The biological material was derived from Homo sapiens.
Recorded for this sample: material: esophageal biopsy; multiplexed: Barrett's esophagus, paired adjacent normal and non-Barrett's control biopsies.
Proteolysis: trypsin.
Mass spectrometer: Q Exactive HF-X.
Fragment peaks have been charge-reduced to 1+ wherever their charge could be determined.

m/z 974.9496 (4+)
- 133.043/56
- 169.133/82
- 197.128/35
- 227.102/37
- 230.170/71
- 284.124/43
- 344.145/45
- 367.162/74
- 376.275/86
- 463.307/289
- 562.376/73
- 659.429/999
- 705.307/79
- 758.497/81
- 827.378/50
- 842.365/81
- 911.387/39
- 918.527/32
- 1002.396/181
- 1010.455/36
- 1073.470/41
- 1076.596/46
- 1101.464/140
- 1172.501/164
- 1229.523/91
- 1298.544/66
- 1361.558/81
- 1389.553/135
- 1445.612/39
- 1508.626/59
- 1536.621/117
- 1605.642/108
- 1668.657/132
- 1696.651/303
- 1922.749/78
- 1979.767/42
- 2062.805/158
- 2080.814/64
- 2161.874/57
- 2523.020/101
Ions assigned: 376.275 y1 +K[TMT6plex] | 463.307 y2 +S | 562.376 y3 +V | 659.429 y4 +P | 758.497 y5 +V | 918.527 y6 +C[Carbamidomethyl] | 1076.596 y8 +TG | 705.307 b4 | 842.365 b5 +H | 1002.396 b6 +C[Carbamidomethyl] | 1101.464 b7 +V | 1172.501 b8 +A | 1229.523 b9 +G | 1389.553 b10 +C[Carbamidomethyl] | 1536.621 b11 +F | 1696.651 b12 +C[Carbamidomethyl] | 1922.749 b14 +PE | 1979.767 b15 +G | 2080.814 b16 +T | 2523.020 b20 | 2062.805 b16-H2O | 2161.874 b17-H2O | 1073.470 a7 | 1361.558 a10 | 1508.626 a11 | 1668.657 a12 | 169.133 int(VP-CO) | 197.128 int(VP) | 227.102 int(PE) | 284.124 int(PEG) | 344.145 int(LDD) | 133.043 immonium C(cam) | 230.170 whole tag
Suggested sequence: [TMT6plex]-AC[Carbamidomethyl]EDHC[Carbamidomethyl]VAGC[Carbamidomethyl]FC[Carbamidomethyl]PEGTVLDDIGQTGC[Carbamidomethyl]VPVSK[TMT6plex], probability 0.99
Precursor mass error: -0.5 ppm | Explained intensity: 91% | Backbone bonds with an ion: 20 of 30 | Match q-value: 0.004 | Protein match: Mucin-5AC (MUC5AC, P98088) | Stretches of unproven order: A1-D4, P13-E14, V17-D20, I21-Q23, T24-G25